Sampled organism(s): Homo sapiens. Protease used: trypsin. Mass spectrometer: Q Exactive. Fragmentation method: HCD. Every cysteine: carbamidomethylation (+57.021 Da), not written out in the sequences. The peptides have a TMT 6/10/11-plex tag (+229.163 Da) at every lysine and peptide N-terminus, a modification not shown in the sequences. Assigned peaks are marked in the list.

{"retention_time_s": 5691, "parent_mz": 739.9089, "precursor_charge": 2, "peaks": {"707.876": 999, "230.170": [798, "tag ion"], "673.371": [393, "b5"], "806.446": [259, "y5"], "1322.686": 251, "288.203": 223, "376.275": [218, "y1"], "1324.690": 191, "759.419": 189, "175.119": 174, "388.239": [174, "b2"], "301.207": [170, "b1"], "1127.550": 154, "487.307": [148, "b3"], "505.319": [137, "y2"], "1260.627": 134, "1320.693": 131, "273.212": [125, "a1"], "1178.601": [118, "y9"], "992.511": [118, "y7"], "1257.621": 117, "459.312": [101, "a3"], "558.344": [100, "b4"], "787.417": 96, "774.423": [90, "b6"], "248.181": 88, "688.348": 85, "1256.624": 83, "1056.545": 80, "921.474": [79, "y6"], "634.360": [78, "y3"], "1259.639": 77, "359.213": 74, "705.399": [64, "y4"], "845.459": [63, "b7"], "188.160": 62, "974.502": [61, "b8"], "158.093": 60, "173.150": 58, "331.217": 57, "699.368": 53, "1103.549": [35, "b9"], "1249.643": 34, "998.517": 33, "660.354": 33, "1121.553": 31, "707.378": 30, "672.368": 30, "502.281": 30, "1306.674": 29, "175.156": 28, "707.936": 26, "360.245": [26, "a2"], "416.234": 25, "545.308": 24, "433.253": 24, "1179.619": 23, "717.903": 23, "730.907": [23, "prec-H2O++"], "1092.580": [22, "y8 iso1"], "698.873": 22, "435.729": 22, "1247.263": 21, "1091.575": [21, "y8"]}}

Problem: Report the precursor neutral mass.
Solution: In daltons, 1477.803, from (m/z − 1.00728) × 2.

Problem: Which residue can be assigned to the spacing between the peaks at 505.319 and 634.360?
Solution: A gap of 129.041 fits glutamate (E), residue mass 129.043.

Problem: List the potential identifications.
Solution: ASVADTAEEK
Confidence: 0.99

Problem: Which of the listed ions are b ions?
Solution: b1, b2, b3, b4, b5, b6, b7, b8 and b9.